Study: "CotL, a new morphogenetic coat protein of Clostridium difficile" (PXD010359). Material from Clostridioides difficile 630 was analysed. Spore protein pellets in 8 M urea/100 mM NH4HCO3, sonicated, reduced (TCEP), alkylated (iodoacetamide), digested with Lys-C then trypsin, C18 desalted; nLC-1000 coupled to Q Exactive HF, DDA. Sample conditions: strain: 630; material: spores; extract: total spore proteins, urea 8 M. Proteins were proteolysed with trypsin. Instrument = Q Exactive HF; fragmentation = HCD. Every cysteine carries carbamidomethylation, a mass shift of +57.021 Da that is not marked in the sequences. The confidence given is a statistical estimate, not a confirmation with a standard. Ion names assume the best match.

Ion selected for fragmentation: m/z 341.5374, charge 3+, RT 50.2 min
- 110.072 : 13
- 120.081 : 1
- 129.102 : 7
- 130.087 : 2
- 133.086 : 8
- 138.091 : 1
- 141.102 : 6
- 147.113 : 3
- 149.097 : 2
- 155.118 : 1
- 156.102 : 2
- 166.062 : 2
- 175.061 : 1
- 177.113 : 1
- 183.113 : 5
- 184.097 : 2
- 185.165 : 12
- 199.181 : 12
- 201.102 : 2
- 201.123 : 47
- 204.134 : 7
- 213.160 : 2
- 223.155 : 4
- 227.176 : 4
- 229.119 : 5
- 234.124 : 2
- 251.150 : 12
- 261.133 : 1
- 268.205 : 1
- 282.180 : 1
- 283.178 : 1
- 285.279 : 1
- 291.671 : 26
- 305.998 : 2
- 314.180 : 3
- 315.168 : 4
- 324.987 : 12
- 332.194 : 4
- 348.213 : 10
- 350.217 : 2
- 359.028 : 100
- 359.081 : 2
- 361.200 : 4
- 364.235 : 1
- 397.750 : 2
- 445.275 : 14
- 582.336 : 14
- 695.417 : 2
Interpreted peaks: 147.113 y1 +K; 204.134 y2 +G; 332.194 y3 +Q; 445.275 y4 +L; 582.336 y5 +H; 291.671 y5²⁺; 695.417 y6 +L; 348.213 y6²⁺; 397.750 y7²⁺ +V; 229.119 b2 +DL; 129.102 y1-H2O; 130.087 y1-NH3; 314.180 y3-H2O; 315.168 y3-NH3; 201.123 a2; 185.165 LV-CO internal; 213.160 LV internal; 223.155 LH-CO internal; 251.150 LH internal; 350.217 VLH internal; 364.235 LHL internal; 110.072 Imm-H
Top hit: DLVLHLQGK (high, 99%)
Modified residues: none; Backbone bonds with an ion: 7 of 8; Taxon: Clostridioides difficile; Measured neutral mass: 1021.590 Da